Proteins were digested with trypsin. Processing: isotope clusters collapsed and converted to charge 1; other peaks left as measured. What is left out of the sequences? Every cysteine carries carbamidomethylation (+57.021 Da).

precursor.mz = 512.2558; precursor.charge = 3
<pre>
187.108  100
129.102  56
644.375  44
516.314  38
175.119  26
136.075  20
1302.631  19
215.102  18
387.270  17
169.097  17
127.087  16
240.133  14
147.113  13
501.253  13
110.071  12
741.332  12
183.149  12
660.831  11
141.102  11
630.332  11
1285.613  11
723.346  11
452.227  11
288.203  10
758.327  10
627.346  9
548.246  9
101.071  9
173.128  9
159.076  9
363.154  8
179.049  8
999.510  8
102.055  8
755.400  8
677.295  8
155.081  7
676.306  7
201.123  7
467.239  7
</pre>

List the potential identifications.
* DVEKGM(+15.99)SQQEVLR: 0.99

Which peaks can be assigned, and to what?
- a2+, 187.108
- y5+, 644.375
- y4+, 516.314
- y1+, 175.119
- y11-H2O+, 1302.631
- b2+, 215.102
- y3+, 387.270
- y11++, 660.831
- y2+, 288.203
- y5-NH3+, 627.346
- imm. Q, 101.071
- imm. E, 102.055
- y6-NH3+, 755.400
- b6+, 676.306

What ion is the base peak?
At m/z 187.108 the ion is a2+, which denotes the first 2 residues (DV), charge 1+, minus CO.